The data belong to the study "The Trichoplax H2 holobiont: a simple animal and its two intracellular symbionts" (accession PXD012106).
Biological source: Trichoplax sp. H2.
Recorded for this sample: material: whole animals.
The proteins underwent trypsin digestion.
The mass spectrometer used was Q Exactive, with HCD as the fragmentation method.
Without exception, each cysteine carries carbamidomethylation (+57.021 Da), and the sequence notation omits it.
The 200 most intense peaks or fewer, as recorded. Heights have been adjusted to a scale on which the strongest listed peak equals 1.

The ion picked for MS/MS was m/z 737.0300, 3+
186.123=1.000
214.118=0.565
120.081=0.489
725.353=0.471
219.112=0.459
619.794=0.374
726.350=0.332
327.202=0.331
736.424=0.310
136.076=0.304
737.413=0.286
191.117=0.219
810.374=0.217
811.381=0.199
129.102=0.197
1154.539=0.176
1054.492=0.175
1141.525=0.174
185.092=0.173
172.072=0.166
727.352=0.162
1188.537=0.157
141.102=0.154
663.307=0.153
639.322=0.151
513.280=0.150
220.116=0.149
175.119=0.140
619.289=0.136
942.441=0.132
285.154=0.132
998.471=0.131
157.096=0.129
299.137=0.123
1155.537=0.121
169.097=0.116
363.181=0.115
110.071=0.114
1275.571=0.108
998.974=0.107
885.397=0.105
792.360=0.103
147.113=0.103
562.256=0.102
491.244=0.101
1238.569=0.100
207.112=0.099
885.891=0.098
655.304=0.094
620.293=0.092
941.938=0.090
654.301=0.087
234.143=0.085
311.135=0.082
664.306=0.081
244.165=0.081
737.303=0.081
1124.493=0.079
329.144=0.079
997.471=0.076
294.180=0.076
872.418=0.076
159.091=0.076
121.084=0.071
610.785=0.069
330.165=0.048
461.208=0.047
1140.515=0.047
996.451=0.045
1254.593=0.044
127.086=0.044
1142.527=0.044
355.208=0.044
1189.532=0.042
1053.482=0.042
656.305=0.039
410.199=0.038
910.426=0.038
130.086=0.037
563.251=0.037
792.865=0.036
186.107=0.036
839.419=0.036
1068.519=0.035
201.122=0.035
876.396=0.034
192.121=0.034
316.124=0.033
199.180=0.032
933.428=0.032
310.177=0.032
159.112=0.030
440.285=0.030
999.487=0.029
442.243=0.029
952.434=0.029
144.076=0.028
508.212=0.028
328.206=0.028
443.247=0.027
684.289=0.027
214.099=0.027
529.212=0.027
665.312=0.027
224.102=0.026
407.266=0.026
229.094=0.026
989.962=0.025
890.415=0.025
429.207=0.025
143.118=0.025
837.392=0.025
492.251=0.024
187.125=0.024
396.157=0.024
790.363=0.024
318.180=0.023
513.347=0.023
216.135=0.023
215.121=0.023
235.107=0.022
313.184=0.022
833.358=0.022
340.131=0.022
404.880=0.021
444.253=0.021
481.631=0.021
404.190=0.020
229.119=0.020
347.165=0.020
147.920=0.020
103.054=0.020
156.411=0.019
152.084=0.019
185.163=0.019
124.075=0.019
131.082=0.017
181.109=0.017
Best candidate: NVIIWGNHSSTQFPDASHAK
Est. probability: 0.99
Modifications: none; Chemical formula: C98H145N29O30; Theoretical neutral mass: 2208.0712 Da; Precursor error: -1.4 ppm; Share of listed intensity explained: 43%; Source protein: Malate dehydrogenase (TRIADDRAFT_63987, B3S0L5); Location: 247-266; Neutral mass: 2208.068 Da; Residues whose order the peaks leave open: N1-V2, G6-H8, S10-Q12, P14-D15
Interpreted peaks: 110.071 -> Imm-H | 120.081 -> Imm-F | 121.084 -> Imm-F M+1 | 129.102 -> y1-18 | 130.086 -> y1-17 | 147.113 -> y1 | 159.091 -> Imm-W | 186.123 -> a2 | 187.125 -> a2 M+1 | 201.122 -> y2-17 | 214.118 -> b2 | 215.121 -> b2 M+1 | 310.177 -> b3-17 | 327.202 -> b3 | 328.206 -> b3 M+1 | 355.208 -> y3 | 363.181 -> y7^2+ | 440.285 -> b4 | 442.243 -> y4 | 508.212 -> int(PDASH) | 513.280 -> y5 | 725.353 -> y7 | 726.350 -> y7 M+1 | 727.352 -> y7 M+2 | 792.360 -> y15^2+ | 792.865 -> y15^2+ M+1 | 872.418 -> y8 | 876.396 -> y16-18^2+ | 885.397 -> y16^2+ | 885.891 -> y16^2+ M+1 | 933.428 -> y17-17^2+ | 941.938 -> y17^2+ | 942.441 -> y17^2+ M+1 | 989.962 -> y18-17^2+ | 996.451 -> b18^2+ | 998.471 -> y18^2+ | 998.974 -> y18^2+ M+1 | 1188.537 -> y11 | 1189.532 -> y11 M+1 | 1275.571 -> y12